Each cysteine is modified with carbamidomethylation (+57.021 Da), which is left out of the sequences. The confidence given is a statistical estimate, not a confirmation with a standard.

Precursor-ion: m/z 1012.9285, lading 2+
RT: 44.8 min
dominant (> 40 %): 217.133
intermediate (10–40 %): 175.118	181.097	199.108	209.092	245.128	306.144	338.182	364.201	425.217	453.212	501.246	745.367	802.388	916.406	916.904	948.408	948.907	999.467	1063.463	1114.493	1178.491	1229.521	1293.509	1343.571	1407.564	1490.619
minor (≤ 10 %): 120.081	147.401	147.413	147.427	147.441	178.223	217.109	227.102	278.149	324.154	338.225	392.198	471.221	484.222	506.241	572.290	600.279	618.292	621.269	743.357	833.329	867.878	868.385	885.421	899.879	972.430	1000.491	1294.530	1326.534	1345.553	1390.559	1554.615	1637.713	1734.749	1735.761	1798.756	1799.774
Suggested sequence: EPPFFNDDNM(ox)GPFYYR
How sure: 0.99
PTMs: oxidation on M10
Chemical formula: C94H121N21O28S
Calculated mass: 2023.8411 Da
Mass error: +0.7 ppm
Backbone bonds with an ion: 13 of 15
Neutral mass: 2023.842 Da
Residues the ladder does not order: N9-M10, P12-F13
Fragment ions:
F immonium 120.08
y1+ 175.12
a2+ 199.11
b2-H2O+ 209.09
int. PF-CO 217.13
b2+ 227.10
int. PF 245.13
b3-H2O+ 306.14
b3+ 324.15
y2+ 338.18
int. PFF 392.20
b4-H2O+ 453.21
b4+ 471.22
y3-NH3+ 484.22
y3+ 501.25
int. PFFN 506.24
b5-H2O+ 600.28
b5+ 618.29
int. PFFND 621.27
y5+ 745.37
y6+ 802.39
y14-CH4SO++ 867.88
y7-CH4SO+ 885.42
y14++ 899.88
y15-CH4SO++ 916.41
y15-CH4SO++ 13C 916.90
y15++ 948.41
y15++ 13C 948.91
y8-CH4SO+ 999.47
y8+ 1063.46
y9-CH4SO+ 1114.49
y9+ 1178.49
y10-CH4SO+ 1229.52
y10+ 1293.51
y10+ 13C 1294.53
y11-CH4SO+ 1343.57
y11+ 1407.56
y12-CH4SO+ 1490.62
y12+ 1554.62
y13-CH4SO+ 1637.71
y14-CH4SO+ 1734.75
y14-CH4SO+ 13C 1735.76
y14+ 1798.76

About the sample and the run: Experimental condition: run type: standard; material: synthetic tryptic peptide pool. Data were collected with HCD fragmentation on Orbitrap Fusion ETD. No biological sample was used; the peptides were synthesised.